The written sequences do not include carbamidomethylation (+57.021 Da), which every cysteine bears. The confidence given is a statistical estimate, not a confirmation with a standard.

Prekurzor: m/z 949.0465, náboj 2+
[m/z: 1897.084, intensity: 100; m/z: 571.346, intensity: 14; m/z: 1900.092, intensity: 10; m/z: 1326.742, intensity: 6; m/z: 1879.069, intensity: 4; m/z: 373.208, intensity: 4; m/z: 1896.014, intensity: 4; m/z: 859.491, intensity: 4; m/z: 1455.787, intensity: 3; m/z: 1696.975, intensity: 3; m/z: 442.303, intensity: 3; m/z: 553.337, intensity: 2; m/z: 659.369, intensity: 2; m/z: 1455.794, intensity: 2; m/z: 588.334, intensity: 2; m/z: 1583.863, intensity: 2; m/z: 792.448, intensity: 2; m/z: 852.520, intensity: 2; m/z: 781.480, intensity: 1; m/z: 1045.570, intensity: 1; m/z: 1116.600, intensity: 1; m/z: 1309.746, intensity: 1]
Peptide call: ISLKEPIAWSLASKPEK - secure, 99%
Calculated monoisotopic mass: 1896.0720 Da
Precursor mass error: +3.4 ppm
Bond coverage: 10 of 16
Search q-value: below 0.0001
Taxon: Chryseobacterium nematophagum
Measured neutral mass: 1896.078 Da
Fragment matches: 373.208 -> y3; 442.303 -> b4; 553.337 -> b5-H2O; 571.346 -> b5; 588.334 -> y5; 659.369 -> y6; 781.480 -> b7; 792.448 -> y14^2; 852.520 -> b8; 859.491 -> y8; 1045.570 -> y9; 1116.600 -> y10; 1309.746 -> b12; 1326.742 -> y12; 1455.787 -> y13; 1583.863 -> y14; 1696.975 -> y15; 1897.084 -> precursor

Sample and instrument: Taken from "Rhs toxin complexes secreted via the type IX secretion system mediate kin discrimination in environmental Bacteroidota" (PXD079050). Derived from Chryseobacterium nematophagum. Sample conditions: material: culture supernatant (secreted proteins); genotype: wild type; time: overnight culture; extract: TCA precipitation. The proteins had been digested by trypsin. The instrument in this experiment was timsTOF HT.